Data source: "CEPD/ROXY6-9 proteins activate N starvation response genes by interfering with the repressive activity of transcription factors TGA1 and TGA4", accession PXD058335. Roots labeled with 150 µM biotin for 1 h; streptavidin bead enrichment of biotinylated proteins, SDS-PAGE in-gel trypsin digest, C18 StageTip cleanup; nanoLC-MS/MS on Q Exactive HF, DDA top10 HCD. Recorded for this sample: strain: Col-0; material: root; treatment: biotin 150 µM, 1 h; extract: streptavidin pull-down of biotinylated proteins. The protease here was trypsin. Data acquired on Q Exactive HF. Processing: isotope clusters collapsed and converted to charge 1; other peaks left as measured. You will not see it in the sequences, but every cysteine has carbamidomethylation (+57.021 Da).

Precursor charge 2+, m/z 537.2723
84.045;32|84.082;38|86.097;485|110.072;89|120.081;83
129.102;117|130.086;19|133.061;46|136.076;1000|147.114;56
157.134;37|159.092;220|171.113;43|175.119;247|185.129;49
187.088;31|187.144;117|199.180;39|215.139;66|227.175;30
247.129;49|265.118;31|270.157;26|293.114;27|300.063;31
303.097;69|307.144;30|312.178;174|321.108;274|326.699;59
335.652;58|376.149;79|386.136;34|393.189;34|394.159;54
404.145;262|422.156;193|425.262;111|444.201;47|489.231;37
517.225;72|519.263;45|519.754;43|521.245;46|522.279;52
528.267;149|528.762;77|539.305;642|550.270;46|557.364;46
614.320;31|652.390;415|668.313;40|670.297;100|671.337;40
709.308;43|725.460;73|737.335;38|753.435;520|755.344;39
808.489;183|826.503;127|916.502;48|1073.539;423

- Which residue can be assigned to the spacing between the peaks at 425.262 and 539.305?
  A difference of 114.043 is observed; it matches asparagine (N), residue mass 114.043.

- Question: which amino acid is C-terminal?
  Arginine, symbol R.

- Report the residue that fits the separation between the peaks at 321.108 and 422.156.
  The difference is 101.048, which corresponds to threonine (T), residue mass 101.048.

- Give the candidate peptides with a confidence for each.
  [Formyl]-EYTINLHR 0.85

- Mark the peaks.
  * 136.076 = imm(Y)
* 539.305 = y4
* 753.435 = y6
* 86.097 = imm(L/I)
* 1073.539 = precursor
* 652.390 = y5
* 321.108 = b2
* 404.145 = b3-H2O
* 175.119 = y1
* 422.156 = b3
* 312.178 = y2
* 528.267 = precursor-H2O 2+
* 187.144 = int TI-CO
* 425.262 = y3
* 110.072 = imm(H)
* 528.762 = precursor-NH3 2+
* 517.225 = b4-H2O
* 303.097 = b2-H2O
* 215.139 = int TI
* 326.699 = y5 2+
* 394.159 = a3
* 522.279 = y4-NH3
* 916.502 = y7
* 84.045 = imm(E-H2O)
* 265.118 = int YT
* 293.114 = a2
* 270.157 = y4 2+

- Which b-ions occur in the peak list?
  b2 and b3.

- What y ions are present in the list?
  y1, y2, y3, y4, y5, y6 and y7.